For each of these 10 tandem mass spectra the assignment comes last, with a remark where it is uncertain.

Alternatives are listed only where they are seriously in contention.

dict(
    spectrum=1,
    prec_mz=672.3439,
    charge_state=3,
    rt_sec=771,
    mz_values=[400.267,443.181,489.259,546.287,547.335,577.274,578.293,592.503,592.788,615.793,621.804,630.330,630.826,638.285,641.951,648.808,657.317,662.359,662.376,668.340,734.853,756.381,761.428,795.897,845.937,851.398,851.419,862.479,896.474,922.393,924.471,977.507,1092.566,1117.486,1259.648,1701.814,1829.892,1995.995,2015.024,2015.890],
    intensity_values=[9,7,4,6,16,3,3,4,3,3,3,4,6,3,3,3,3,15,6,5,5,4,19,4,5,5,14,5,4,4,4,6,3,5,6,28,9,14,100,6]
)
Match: GKKPTEDPANDTVDFPKR
Assignment confidence: 99%
Molecular formula: C87H139N25O30
Peak assignments: 400.267 (y3); 443.181 (internal PTED); 489.259 (y8²⁺); 546.287 (y9²⁺); 547.335 (y4); 577.274 (b11²⁺); 621.804 (y11-NH3²⁺); 630.330 (y11²⁺); 630.826 (y11²⁺+i); 662.359 (y5); 668.340 (b13-H2O²⁺); 734.853 (b14²⁺); 756.381 (b7); 761.428 (y6); 851.398 (y15²⁺); 862.479 (y7); 924.471 (b9); 977.507 (y8); 1259.648 (y11); 1701.814 (y15); 1829.892 (y16); 2015.024 (precursor)

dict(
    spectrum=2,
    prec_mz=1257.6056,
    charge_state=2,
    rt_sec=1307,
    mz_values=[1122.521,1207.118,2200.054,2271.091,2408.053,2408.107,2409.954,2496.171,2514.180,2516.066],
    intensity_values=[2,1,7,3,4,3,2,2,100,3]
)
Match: QDAPGPTSPSSPTAVASTQSAEWNK
Assignment confidence: 60%
Peak assignments: 1122.521 (b12); 2200.054 (y22); 2271.091 (y23); 2514.180 (precursor)

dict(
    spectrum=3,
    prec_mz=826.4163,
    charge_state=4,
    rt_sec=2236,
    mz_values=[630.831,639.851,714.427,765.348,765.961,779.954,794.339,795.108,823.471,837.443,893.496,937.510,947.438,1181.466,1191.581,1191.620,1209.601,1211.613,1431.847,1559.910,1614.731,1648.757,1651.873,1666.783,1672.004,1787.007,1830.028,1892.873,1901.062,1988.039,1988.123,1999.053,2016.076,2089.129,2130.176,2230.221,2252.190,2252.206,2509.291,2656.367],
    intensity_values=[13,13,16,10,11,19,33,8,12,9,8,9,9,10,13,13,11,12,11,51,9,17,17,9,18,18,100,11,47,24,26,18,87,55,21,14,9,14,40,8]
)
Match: EEM(ox)LAGFPC(cam)YTSAPSDVIPIRDEVALLHR
Assignment confidence: 90%
Molecular formula: C145H228N38O46S2
Peak assignments: 765.961 (y13²⁺); 794.339 (b7); 823.471 (y14²⁺); 1431.847 (y12); 1830.028 (y16); 1901.062 (y17); 2089.129 (y19); 2252.206 (y20); 2509.291 (y22); 2656.367 (y23)

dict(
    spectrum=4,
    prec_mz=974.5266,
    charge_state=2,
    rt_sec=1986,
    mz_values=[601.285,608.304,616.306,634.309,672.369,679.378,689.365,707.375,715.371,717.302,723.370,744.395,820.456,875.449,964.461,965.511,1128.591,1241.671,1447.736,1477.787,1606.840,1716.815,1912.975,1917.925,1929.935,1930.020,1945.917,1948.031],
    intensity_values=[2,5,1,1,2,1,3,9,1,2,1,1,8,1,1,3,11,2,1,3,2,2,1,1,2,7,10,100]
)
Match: EVLEHVIPELNVQC(cam)LR
Assignment confidence: 90%
Molecular formula: C85H142N24O26S
Peak assignments: 608.304 (b5); 679.378 (a6); 689.365 (b6-H2O); 707.375 (b6); 820.456 (b7); 965.511 (precursor-H2O²⁺); 1128.591 (y9); 1241.671 (y10); 1477.787 (y12); 1606.840 (y13); 1948.031 (precursor)

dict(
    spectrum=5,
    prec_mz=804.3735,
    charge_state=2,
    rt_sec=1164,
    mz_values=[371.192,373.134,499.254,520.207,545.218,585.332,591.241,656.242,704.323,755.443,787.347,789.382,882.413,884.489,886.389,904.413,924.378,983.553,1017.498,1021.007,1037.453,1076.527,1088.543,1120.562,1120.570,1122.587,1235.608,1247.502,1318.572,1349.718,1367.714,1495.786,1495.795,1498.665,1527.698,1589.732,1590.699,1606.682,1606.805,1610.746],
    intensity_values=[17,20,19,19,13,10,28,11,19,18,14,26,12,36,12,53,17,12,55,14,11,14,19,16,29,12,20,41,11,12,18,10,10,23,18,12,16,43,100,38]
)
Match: DQEFAIDTNGAGGQGK
Assignment confidence: 90%
Molecular formula: C66H102N20O27
Peak assignments: 373.134 (b3); 520.207 (b4); 591.241 (b5); 704.323 (b6); 789.382 (y9); 886.389 (y10-H2O); 904.413 (y10); 1017.498 (y11); 1088.543 (y12); 1235.608 (y13)

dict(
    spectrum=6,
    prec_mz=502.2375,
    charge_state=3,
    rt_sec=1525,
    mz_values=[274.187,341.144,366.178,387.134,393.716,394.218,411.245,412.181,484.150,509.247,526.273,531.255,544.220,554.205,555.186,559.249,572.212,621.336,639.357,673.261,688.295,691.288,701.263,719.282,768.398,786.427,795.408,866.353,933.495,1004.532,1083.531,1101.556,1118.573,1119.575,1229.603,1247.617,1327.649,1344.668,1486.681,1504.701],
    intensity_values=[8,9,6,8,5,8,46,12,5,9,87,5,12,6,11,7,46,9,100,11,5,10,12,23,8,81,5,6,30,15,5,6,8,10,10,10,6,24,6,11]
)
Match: C(cam)PENAFFLDHVR
Assignment confidence: 99%
Molecular formula: C67H97N19O19S
Peak assignments: 274.187 (y2); 341.144 (internal PEN); 366.178 (internal LDH); 387.134 (b3); 393.716 (y6²⁺); 394.218 (y3-NH3); 411.245 (y3); 412.181 (internal PENA); 484.150 (b4-NH3); 509.247 (y4-NH3); 526.273 (y4); 544.220 (a5); 554.205 (b5-H2O); 555.186 (b5-NH3); 559.249 (internal PENAF); 572.212 (b5); 639.357 (y5); 691.288 (a6); 719.282 (b6); 786.427 (y6); 866.353 (b7); 933.495 (y7); 1004.532 (y8); 1101.556 (y9-NH3); 1118.573 (y9); 1119.575 (y9+i); 1229.603 (y10-H2O); 1247.617 (y10); 1327.649 (y11-NH3); 1344.668 (y11); 1504.701 (precursor)

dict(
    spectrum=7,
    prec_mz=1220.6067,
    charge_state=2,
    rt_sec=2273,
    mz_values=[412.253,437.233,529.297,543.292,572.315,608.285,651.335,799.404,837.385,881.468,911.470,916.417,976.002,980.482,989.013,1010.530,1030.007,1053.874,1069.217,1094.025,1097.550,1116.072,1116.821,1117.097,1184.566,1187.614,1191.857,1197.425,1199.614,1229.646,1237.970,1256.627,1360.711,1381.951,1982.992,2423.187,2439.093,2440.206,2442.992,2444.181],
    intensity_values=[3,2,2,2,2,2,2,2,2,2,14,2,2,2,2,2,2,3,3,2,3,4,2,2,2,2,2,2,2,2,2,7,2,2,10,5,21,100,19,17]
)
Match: NITEPLC(cam)SLDISWPQNATQPR
Assignment confidence: 90%
Molecular formula: C105H166N30O35S
Peak assignments: 572.315 (y5); 651.335 (b6-NH3); 911.470 (y8); 1097.550 (y9); 1184.566 (y10); 1256.627 (b11); 1982.992 (y17); 2440.206 (precursor)

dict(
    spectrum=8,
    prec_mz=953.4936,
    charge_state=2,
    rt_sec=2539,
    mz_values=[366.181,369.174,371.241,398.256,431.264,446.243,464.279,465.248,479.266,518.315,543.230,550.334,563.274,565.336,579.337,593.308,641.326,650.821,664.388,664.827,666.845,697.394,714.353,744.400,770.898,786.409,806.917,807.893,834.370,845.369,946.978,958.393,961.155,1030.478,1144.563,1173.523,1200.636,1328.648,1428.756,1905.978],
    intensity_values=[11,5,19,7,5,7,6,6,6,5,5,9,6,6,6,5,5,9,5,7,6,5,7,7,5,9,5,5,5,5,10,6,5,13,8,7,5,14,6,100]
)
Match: FFALVNALDEHMFPVR
Assignment confidence: 90%
Molecular formula: C90H132N22O22S
Peak assignments: 366.181 (b3); 371.241 (y3); 431.264 (internal FALV); 479.266 (b4); 518.315 (y4); 563.274 (y9-H2O²⁺); 664.827 (y11²⁺); 714.353 (y12²⁺); 770.898 (y13²⁺); 786.409 (y6); 807.893 (b14-H2O²⁺); 1030.478 (y8); 1328.648 (y11); 1905.978 (precursor)

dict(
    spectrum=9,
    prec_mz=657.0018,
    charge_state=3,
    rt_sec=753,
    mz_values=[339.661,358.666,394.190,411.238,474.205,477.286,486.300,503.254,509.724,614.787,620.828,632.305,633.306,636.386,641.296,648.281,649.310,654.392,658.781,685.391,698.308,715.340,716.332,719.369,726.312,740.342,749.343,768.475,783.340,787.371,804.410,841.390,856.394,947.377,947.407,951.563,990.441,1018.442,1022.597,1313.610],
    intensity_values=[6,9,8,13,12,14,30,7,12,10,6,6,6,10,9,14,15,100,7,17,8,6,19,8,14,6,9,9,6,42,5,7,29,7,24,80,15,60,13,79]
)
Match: GRQESTGAC(cam)APSLPAPNKK
Assignment confidence: 90%
Molecular formula: C81H137N27O28S
Peak assignments: 358.666 (b7²⁺); 394.190 (b8²⁺); 411.238 (internal APNK); 474.205 (b9²⁺); 486.300 (y4); 509.724 (b10²⁺); 641.296 (b6-H2O); 649.310 (b13-H2O²⁺); 654.392 (y6); 716.332 (b7); 787.371 (b8); 947.407 (b9); 951.563 (y9); 990.441 (a10); 1018.442 (b10); 1022.597 (y10)

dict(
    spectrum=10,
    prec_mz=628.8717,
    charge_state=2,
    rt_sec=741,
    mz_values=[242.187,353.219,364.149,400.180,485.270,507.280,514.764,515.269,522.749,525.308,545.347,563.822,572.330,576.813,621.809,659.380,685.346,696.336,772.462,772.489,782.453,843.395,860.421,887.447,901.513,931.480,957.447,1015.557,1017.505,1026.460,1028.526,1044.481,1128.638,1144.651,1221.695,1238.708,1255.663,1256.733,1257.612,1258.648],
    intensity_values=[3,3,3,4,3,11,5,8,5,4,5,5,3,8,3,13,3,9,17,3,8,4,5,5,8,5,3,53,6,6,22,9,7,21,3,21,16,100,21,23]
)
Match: LKNELNELRK
Assignment confidence: 99%
Molecular formula: C54H97N17O17
Peak assignments: 242.187 (b2); 485.270 (b4); 545.347 (y4); 563.822 (y9-NH3²⁺); 572.330 (y9²⁺); 659.380 (y5); 772.462 (y6); 901.513 (y7); 1015.557 (y8); 1256.733 (precursor)

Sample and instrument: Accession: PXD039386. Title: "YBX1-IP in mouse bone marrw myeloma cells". The material is from Mus musculus. Experimental condition: material: bone marrow myeloma cells; treatment: immunoprecipitation with anti-YBX1 antibody; extract: YBX1 immunoprecipitate, in-gel trypsin digest. Protein cleavage by trypsin. Acquired on Q Exactive HF with CID.